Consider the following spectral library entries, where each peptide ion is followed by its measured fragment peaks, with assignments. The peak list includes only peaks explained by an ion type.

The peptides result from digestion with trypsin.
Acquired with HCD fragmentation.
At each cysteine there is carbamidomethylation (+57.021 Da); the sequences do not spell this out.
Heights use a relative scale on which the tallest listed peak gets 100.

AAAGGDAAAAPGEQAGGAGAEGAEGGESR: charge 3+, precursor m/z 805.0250
  {155.0816, 19.01} int(PG)
  {175.1191, 19.00} y(1)
  {214.1183, 21.39} b(3)
  {240.0971, 13.36} int(EQ-H2O)
  {258.1090, 13.24} int(EQ)
  {262.1508, 24.90} y(2)
  {284.1233, 19.59} int(PGE)
  {386.1672, 14.24} int(GEQA)
  {412.1824, 29.15} int(PGEQ)
  {425.1768, 21.76} b(6)-H2O
  {443.1888, 17.59} b(6)
  {483.2202, 15.38} int(PGEQA)
  {505.2363, 42.49} y(5)
  {514.2256, 41.45} b(7)
  {540.2396, 27.56} int(PGEQAG)
  {574.2554, 12.80} y(13)^2
  {585.2621, 39.71} b(8)
  {602.7623, 18.08} y(14)^2
  {634.2779, 31.46} y(6)
  {638.2847, 23.23} y(15)^2
  {656.2997, 48.43} b(9)
  {705.3157, 14.64} y(7)
  {727.3358, 93.44} b(10)
  {762.3391, 100.00} y(8)
  {843.8698, 67.65} y(19)^2
  {879.3916, 19.77} y(20)^2
  {879.8860, 27.91} y(20)^2 iso1
  {891.3812, 51.21} y(9)
  {962.4186, 22.49} y(10)
  {1019.4348, 69.96} y(11)
  {1090.4796, 18.70} y(12)
  {1126.9961, 11.69} y(27)-H2O^2
  {1147.4951, 14.83} y(13)
  {1204.5179, 45.06} y(14)
Assignment confidence: 99%